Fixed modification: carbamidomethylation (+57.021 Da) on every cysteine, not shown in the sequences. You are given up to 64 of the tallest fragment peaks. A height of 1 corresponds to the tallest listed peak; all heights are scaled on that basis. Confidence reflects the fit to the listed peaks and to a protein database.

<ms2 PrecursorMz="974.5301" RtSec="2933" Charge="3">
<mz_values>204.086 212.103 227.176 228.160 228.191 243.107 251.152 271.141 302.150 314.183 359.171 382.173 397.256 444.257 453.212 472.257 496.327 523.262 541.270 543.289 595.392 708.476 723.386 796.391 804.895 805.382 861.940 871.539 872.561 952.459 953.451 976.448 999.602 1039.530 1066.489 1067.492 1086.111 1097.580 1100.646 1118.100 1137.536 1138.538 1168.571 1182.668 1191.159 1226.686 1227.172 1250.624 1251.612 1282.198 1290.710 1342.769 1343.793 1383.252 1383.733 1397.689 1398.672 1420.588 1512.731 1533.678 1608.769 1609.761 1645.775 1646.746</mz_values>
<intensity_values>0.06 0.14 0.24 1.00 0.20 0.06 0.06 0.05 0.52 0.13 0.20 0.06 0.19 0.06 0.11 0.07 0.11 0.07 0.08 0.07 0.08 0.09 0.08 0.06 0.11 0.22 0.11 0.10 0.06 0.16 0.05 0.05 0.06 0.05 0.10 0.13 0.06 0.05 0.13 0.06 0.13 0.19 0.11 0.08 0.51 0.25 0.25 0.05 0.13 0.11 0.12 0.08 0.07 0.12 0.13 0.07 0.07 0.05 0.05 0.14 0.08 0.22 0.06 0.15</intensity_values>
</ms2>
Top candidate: GVGGAQAPDIDRTELVELTQYLVVHLK [99%]
Modifications: none; Elemental formula: C130H213N35O41; Monoisotopic mass: 2920.5658 Da; Precursor error: +0.9 ppm; From protein: Aminopeptidase (LOC111767504, A0A3Q2KXH2); Species: Equus caballus; Order taken from the database: G1-V2, P8-V16, E17-L18, H25-K27
Labelled peaks:
b4: 271.141
y3: 397.256
b6-NH3: 453.212
y4: 496.327
b7-H2O: 523.262
b7: 541.270
y5: 595.392
y6: 708.476
y7: 871.539
y8: 999.602
y9: 1100.646
y20 2+: 1191.159
y21 2+: 1226.686
y22-NH3 2+: 1282.198
y22 2+: 1290.710
y11: 1342.769
y25 2+: 1383.252

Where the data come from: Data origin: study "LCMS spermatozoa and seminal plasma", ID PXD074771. Material from Equus caballus was analysed. Conditions of this sample: material: seminal plasma. Cleaved with trypsin. Peptides were fragmented with HCD and the spectra were recorded on Q Exactive HF.